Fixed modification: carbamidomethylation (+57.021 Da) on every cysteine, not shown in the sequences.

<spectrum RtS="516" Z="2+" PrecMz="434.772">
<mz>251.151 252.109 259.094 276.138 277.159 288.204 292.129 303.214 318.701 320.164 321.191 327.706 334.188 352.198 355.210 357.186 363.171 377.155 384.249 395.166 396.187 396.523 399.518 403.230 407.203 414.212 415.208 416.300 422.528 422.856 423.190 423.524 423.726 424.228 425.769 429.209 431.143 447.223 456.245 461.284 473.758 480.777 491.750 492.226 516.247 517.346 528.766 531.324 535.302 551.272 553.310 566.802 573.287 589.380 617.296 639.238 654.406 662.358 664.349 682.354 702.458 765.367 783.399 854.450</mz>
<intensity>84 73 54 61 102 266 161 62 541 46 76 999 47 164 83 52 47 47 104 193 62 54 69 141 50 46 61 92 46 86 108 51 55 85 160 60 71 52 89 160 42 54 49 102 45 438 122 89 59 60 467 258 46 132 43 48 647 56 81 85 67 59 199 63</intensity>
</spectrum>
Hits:
#1 TIHTLKR (0.98)
Mods: none
Elemental formula: C38H69N13O10
Theoretical neutral mass: 867.5290 Da
Backbone bonds with an ion: 5 of 6
Protein: 3-methyl-2-oxobutanoate hydroxymethyltransferase (panB, Q1DAN9)
Neutral mass: 867.529 Da
Termini: one end was not made by the enzyme
Order not shown by the fragments: K6-R7
Interpreted peaks: 303.214 (y2), 318.701 (y5-H2O^2), 327.706 (y5^2), 334.188 (b3-H2O), 352.198 (b3), 384.249 (y6^2), 416.300 (y3), 425.769 (precursor-H2O^2), 517.346 (y4), 654.406 (y5)

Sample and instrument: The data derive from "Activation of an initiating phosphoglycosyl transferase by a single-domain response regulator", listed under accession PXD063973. Species of origin: Myxococcus xanthus DK 1622. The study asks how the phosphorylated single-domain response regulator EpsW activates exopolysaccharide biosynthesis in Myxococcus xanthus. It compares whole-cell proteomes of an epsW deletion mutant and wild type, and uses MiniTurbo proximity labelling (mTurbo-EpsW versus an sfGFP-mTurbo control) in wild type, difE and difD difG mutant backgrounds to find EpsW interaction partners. The sample: strain: DK1622 background; material: cells. The enzyme used for digestion was trypsin. The measurements used Orbitrap Exploris 480 as the mass spectrometer and HCD for fragmentation.